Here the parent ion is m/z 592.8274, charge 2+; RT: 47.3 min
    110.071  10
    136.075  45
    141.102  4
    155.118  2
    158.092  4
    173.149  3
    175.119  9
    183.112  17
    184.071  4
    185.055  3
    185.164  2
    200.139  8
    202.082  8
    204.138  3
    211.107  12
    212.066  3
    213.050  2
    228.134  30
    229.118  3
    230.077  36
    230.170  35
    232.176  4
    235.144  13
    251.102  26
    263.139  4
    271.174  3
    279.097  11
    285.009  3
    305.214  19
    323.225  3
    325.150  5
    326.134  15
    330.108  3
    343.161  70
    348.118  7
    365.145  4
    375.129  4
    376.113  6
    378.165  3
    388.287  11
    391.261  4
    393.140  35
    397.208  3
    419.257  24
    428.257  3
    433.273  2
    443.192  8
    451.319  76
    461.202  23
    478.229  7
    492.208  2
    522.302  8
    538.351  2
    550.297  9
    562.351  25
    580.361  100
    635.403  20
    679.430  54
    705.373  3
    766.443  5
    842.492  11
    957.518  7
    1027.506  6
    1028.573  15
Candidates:
1) INDYVEK[TMTpro] - secure
Modified residues: a TMTpro tag on K7 | Calculated monoisotopic mass: 1183.6409 Da | Precursor error: -0.6 ppm | Intensity explained: 68% | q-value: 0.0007 | Species: Bos taurus | Neutral mass: 1183.640 Da | Residues the ladder does not order: I1-N2
Peak assignments: y1 at 451.319; y2 at 580.361; y3 at 679.430; y4 at 842.492; y5 at 957.518; b2 at 228.134; b3 at 343.161; y2-H2O at 562.351; b2-NH3 at 211.107; b3-H2O at 325.150; b3-NH3 at 326.134; a2 at 200.139; int ND-CO at 202.082; int VE at 229.118; int ND at 230.077; int YV-CO at 235.144; int DY-CO at 251.102; int YV at 263.139; int DY at 279.097; int DYV at 378.165; int NDY at 393.140; int NDYV at 492.208; imm Y at 136.075; intact tag at 305.214

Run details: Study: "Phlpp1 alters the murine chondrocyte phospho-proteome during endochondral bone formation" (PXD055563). Source organism: Mus musculus. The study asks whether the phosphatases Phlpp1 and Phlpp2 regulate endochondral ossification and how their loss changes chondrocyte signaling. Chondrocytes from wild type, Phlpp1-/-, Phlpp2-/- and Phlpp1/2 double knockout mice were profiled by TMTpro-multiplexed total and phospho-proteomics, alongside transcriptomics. Experimental condition: material: chondrocytes; extract: total protein (unenriched); fraction: 10. Digest: trypsin. The experiment used Orbitrap Fusion Lumos as its mass spectrometer.